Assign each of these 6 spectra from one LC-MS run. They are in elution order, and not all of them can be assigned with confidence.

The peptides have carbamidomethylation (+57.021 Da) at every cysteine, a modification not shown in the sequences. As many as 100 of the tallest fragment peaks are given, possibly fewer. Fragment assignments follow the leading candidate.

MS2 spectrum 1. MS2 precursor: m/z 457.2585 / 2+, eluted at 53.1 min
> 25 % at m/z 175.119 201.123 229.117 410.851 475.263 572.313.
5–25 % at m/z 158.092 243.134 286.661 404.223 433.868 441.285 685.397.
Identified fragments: 175.119: y1; 404.223: y4; 475.263: y5; 572.313: y6; 286.661: y6++; 685.397: y7; 229.117: b2; 158.092: y1-NH3; 201.123: a2; 243.134: int. EI
Shortlist:
- VEIPAAASR: 99%
Modified residues: none
Protein: Di/tripeptide transport ATP-binding protein DppD (dppD, A0A0H2ZGN6)
Position in protein: 137-145
Residues whose order the peaks leave open: V1-E2, A6-S8

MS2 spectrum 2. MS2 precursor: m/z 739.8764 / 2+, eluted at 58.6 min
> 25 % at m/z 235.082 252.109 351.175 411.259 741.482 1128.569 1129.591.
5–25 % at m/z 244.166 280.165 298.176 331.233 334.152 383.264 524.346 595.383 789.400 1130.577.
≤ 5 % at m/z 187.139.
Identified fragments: 789.400: y7; 1128.569: y10; 252.109: b2; 351.175: b3; 235.082: b2-NH3; 334.152: b3-NH3; 280.165: int. PTV-H2O; 298.176: int. PTV
Shortlist:
- NHVPLEPTVESEK: 90%
Modified residues: none
Protein: DUF4399 domain-containing protein (PA0315, Q9I6H6)
Position in protein: 127-139
Residues whose order the peaks leave open: N1-H2, P4-E6, P7-K13

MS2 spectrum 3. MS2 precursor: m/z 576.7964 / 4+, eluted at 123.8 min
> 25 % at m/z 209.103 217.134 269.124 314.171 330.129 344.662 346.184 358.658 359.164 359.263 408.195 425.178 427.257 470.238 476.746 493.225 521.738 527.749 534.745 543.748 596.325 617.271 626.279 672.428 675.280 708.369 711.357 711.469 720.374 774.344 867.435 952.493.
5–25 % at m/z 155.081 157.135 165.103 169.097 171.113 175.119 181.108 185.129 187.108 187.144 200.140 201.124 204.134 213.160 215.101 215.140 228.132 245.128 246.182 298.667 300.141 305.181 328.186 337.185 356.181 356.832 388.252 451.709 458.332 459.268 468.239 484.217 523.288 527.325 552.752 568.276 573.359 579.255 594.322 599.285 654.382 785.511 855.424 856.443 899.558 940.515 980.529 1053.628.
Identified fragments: 246.182: y2; 359.263: y3; 458.332: y4; 573.359: y5; 672.428: y6; 785.511: y7; 899.558: y8; 1053.628: y10; 527.325: y10++; 940.515: y18++; 209.103: b2; 425.178: b4; 579.255: b6; 358.658: b7++; 408.195: b8++; 451.709: b9++; 552.752: b11++; 626.279: b12++; 493.225: b10-H2O++; 543.748: b11-H2O++; 617.271: b12-H2O++; 181.108: a2; 269.124: int. PGN; 314.171: int. VDV; 328.186: int. IVD; 427.257: int. IVDV
Shortlist:
- HASEPGHVSTTM(+15.99)PGNIVDVLVK: 99%
Modified residues: oxidation on M12
Protein: Probable transcarboxylase subunit (PA5435, Q9HTD1)
Position in protein: 533-554
Residues whose order the peaks leave open: H1-A2, S3-E4, P5-G6, P13-G14, V21-K22
Probably co-isolated: NDKGEMVPFNAFATGK, charge 3, m/z 575.95; its peaks: 204.134: y2; 305.181: y3; 523.288: y5; 594.322: y6; 675.280: b6; 708.369: y7; 774.344: b7; 952.493: y9

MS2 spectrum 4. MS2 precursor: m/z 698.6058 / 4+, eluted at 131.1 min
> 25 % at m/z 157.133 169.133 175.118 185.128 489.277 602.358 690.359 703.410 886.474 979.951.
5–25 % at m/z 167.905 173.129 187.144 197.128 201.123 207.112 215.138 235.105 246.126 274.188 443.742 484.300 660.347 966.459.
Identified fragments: 175.118: y1; 274.188: y2; 489.277: y4; 602.358: y5; 703.410: y6; 185.128: b2; 979.951: b18-NH3++; 157.133: a2; 169.133: int. PV-CO; 173.129: int. LS-CO; 187.144: int. TL-CO; 197.128: int. PV; 201.123: int. LS; 215.138: int. TL
Shortlist:
- IALSEGQEQDHHFPVEGTLTLSQVR: 90%
Modified residues: none
Protein: Peptidoglycan-binding protein CsiV (PA3003, Q9HZK2)
Position in protein: 97-121
Residues whose order the peaks leave open: I1-A2, L3-L19, S22-Q23

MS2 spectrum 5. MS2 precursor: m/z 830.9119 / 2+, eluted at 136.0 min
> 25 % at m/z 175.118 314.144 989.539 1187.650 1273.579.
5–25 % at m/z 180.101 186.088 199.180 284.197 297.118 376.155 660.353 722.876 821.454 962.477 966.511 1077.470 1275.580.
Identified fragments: 175.118: y1; 821.454: y7; 989.539: y9; 1187.650: y11; 186.088: b2; 314.144: b3; 297.118: b3-NH3
Shortlist:
- ANQCPTPASIDAFIR: 90%
Modified residues: only the fixed ones
Protein: Cis/trans isomerase (cti, Q9I2P9)
Position in protein: 141-155
Residues whose order the peaks leave open: A1-N2, P5-T6, P7-A8, S9-I14

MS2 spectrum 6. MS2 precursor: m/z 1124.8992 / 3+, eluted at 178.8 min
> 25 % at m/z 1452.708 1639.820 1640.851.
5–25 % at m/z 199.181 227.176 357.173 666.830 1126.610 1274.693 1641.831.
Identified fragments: 1126.610: y10; 1639.820: y15; 227.176: b2; 199.181: a2
Shortlist:
- LLDQPGATVAELCEHVPGPDFPTEAEIITPR: 60%
- none of these: 40%

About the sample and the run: The material is from Pseudomonas aeruginosa PAO1. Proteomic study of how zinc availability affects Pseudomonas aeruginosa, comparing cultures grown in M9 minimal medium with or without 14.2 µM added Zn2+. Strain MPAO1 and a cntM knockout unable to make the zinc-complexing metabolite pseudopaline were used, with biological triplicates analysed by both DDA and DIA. Conditions of this sample: material: cells; medium: M9 minimal medium; time: 16 h (mid-log phase). Protease: trypsin. Source instrument: Q Exactive.